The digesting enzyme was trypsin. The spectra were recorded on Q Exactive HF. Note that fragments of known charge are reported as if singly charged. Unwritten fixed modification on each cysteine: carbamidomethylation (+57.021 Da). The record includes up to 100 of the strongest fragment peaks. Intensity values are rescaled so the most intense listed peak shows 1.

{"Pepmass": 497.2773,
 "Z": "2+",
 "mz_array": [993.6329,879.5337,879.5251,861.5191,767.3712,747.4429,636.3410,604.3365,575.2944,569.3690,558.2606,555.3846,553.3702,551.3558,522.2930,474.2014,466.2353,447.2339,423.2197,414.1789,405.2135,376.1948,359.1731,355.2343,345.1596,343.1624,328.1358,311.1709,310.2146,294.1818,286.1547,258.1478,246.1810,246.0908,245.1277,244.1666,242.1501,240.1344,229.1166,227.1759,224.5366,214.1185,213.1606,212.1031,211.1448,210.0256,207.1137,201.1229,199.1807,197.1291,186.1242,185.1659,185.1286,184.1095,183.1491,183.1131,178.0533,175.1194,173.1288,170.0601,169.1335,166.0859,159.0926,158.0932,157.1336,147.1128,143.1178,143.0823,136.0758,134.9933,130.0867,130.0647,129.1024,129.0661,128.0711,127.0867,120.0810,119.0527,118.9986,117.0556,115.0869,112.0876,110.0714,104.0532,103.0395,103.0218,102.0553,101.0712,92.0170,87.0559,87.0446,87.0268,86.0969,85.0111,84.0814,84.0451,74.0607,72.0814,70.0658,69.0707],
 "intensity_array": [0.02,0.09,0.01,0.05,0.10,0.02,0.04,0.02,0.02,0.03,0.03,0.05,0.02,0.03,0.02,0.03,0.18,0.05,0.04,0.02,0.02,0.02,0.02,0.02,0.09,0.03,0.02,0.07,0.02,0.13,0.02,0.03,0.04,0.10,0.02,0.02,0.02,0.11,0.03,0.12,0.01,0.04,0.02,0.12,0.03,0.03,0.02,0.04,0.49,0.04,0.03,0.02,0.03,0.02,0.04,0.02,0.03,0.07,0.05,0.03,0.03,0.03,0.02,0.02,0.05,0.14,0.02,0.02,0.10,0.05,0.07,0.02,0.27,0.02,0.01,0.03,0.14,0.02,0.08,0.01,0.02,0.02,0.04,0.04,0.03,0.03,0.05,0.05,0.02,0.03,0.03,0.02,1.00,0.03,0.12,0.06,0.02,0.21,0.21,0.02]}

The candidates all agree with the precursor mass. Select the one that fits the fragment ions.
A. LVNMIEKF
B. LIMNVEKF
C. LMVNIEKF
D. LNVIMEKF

LIMNVEKF, candidate B. Matched b and y ions by option: 4 for A, 7 for B, 4 for C and 3 for D.

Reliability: 0.99
Explained peaks:
- imm(L/I), 86.0969
- a(2)+, 199.1807
- imm(V), 72.0814
- imm(F), 120.0810
- y(2)+, 294.1818
- b(2)+, 227.1759
- imm(K-NH3), 84.0814
- y(6)+, 767.3712
- internal MNV, 345.1596
- imm(E-H2O), 84.0451
- imm(E), 102.0553
- imm(M), 104.0532
- y(3)+, 423.2197
- y(5)+, 636.3410
- imm(N), 87.0559
- internal MNVE, 474.2014
- internal NVE, 343.1624
- y(1)+, 166.0859
- internal IMN, 359.1731
- y(4)+, 522.2930
- y(3)-H2O+, 405.2135